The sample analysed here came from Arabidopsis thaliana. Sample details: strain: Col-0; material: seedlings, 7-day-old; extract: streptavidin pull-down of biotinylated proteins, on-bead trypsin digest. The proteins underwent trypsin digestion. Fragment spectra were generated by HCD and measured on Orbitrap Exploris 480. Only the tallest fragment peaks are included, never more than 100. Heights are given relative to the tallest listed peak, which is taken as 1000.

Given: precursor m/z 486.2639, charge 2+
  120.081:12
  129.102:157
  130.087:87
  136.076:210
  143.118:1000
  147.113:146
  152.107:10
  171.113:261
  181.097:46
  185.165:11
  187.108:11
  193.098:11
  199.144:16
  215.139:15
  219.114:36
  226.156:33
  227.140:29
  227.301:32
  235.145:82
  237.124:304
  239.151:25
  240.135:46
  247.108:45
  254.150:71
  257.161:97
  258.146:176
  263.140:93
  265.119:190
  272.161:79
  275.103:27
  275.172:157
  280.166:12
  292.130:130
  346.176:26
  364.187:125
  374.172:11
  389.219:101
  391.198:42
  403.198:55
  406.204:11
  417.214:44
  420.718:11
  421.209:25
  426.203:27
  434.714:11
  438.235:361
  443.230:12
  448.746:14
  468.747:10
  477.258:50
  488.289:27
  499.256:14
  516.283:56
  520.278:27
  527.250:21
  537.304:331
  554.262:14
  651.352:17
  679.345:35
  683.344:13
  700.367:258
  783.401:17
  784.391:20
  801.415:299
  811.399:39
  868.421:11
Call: GLTYVYQK
Estimated probability: 0.99
Other candidates: none in contention
Modifications: none
Error: +0.9 ppm
Explained intensity: 88%
Cleavages seen: 6 of 7
Precursor neutral mass: 970.513 Da
Specificity: one end was not made by the enzyme
Stretches of unproven order: G1-L2
Peak assignments: 147.11 y1; 275.17 y2; 438.24 y3; 537.30 y4; 700.37 y5; 801.42 y6; 171.11 b2; 272.16 b3; 129.10 y1-H2O; 130.09 y1-NH3; 257.16 y2-H2O; 258.15 y2-NH3; 421.21 y3-NH3; 520.28 y4-NH3; 683.34 y5-NH3; 783.40 y6-H2O; 784.39 y6-NH3; 448.75 y7-H2O++; 254.15 b3-H2O; 417.21 b4-H2O; 516.28 b5-H2O; 679.35 b6-H2O; 143.12 a2; 477.26 precursor-H2O++; 215.14 int. LT; 235.15 int. YV-CO; 237.12 int. TY-CO; 247.11 int. TY-H2O; 263.14 int. YV; 265.12 int. TY; 292.13 int. YQ; 346.18 int. TYV-H2O; 364.19 int. TYV; 391.20 int. VYQ; 426.20 int. YVY; 527.25 int. TYVY; 554.26 int. YVYQ; 136.08 immonium Y